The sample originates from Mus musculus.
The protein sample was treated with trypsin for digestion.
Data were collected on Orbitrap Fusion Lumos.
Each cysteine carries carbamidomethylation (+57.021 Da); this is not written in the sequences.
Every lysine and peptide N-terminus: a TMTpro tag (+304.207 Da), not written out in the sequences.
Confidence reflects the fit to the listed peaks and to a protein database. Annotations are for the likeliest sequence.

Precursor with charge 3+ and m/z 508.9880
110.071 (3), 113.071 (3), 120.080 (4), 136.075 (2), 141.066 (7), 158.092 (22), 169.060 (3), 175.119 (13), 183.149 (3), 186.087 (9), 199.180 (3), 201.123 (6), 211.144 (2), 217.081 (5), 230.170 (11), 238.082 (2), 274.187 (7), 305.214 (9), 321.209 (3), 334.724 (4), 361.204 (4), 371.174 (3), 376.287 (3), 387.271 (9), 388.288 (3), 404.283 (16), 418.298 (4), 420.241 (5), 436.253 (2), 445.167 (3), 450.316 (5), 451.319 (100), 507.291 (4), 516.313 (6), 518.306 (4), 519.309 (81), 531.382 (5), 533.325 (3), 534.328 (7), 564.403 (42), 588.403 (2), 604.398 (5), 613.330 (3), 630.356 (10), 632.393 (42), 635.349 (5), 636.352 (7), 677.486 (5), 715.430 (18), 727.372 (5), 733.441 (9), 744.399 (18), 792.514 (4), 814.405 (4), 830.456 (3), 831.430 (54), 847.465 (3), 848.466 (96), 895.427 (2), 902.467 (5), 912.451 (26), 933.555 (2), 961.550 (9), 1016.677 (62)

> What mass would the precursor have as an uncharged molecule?
By the relation M = (m/z − 1.00728) × 3, M is 1523.942 Da.

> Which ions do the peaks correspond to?
y1 +K at 451.319, y2 +I at 564.403, y3 +L at 677.486, y4 +D at 792.514, b1 +V at 404.283, b2 +D at 519.309, b3 +I at 632.393, b4 +T at 733.441, b5 +D at 848.466, b6 +L at 961.550, b4-18 at 715.430, b5-18 at 830.456, a1 at 376.287, a3 at 604.398, a6 at 933.555, internal TD at 217.081, whole tag at 305.214

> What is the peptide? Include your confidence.
#1 VDITDLIK (prob. 99%)

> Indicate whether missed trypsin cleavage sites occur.
Missed cleavages: none.

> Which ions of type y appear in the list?
y1, y2, y3 and y4.

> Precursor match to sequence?
From the calculated m/z, 508.9879, an error of +0.1 ppm follows.

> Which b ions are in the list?
b1, b2, b3, b4, b5 and b6.